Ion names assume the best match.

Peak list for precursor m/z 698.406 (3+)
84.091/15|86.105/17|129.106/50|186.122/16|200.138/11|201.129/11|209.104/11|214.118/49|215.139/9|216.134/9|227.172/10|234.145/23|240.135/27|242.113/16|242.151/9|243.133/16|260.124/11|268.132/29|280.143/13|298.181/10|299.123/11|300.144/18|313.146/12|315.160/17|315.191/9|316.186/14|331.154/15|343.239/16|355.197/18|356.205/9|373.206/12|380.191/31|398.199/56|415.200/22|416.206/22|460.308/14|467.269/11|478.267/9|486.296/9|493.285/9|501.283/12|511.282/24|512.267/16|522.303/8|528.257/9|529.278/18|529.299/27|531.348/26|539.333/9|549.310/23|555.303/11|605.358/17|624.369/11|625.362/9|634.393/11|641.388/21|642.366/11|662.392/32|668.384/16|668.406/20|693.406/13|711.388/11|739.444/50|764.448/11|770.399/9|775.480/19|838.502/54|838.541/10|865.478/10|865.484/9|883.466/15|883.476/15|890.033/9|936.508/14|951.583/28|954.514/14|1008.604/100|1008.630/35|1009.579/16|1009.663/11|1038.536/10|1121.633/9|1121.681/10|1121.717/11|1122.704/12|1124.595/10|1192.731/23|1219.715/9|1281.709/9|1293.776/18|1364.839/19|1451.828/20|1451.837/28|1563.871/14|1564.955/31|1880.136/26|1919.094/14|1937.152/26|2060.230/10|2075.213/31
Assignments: y2 +SK 234.145, y4 +LL 460.308, y5 +A 531.348, y6 +H 668.406, y7 +A 739.444, y8 +V 838.502, y9 +I 951.583, y10 +G 1008.630, y11 +I 1121.717, y12 +A 1192.731, y13 +T 1293.776, y14 +A 1364.839, y15 +S 1451.837, y16 +L 1564.955, y18 2+ +TL 890.033, y19 +T 1880.136, y20 +G 1937.152, b2 +[Carbamidomethyl]-VG 214.118, b5 +TTL 529.299, y2-H2O 216.134, b4-H2O 398.199, b5-H2O 511.282, b6-H2O 624.369, b9-H2O 883.476, b10-H2O 954.514, a2 186.122, int GTT-H2O 242.113, int AIG 242.151, int GTT 260.124, int TTL 316.186, int GTTL 373.206
Proposed sequence: [Carbamidomethyl]-VGTTLLSATAIGIVAHALLSK
Chance of being right: 80%

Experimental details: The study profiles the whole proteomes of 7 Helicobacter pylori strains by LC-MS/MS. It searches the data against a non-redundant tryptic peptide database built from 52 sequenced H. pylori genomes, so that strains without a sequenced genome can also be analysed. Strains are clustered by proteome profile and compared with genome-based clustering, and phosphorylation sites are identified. Sample details: organism: Helicobacter pylori. Proteins were digested with trypsin.